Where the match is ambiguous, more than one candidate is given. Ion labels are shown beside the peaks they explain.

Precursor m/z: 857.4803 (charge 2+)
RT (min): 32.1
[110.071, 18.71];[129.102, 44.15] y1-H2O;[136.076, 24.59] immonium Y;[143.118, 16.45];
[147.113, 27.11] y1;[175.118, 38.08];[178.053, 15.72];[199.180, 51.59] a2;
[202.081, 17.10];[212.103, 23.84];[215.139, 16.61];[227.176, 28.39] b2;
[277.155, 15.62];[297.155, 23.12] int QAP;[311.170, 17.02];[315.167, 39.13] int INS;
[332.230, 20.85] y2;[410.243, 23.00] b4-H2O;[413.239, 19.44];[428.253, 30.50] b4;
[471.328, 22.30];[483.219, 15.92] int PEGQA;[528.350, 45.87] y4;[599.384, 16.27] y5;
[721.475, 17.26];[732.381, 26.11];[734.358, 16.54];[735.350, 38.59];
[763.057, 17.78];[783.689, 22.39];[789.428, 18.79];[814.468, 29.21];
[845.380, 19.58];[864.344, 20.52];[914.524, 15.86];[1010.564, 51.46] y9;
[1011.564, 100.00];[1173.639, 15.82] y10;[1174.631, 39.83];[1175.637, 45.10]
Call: LINSLYPEGQAPVK(cam)K
Certainty: 0.90
Could also be: n/a
Chemical formula: C78H128N20O23; Theoretical neutral mass: 1712.9461 Da; Bonds covered: 8 of 14; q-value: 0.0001; Protein's organism: Mus musculus; Measured neutral mass: 1712.946 Da; Residues whose order the peaks leave open: N3-S4, P7-Q10, P12-V13

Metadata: Sample: Mus musculus. Recorded for this sample: material: keratinocytes; genotype: Cre-inducible TurboID-MAP3K1 transgenic. Digested with trypsin. The measurements used Orbitrap Eclipse as the mass spectrometer and HCD for fragmentation.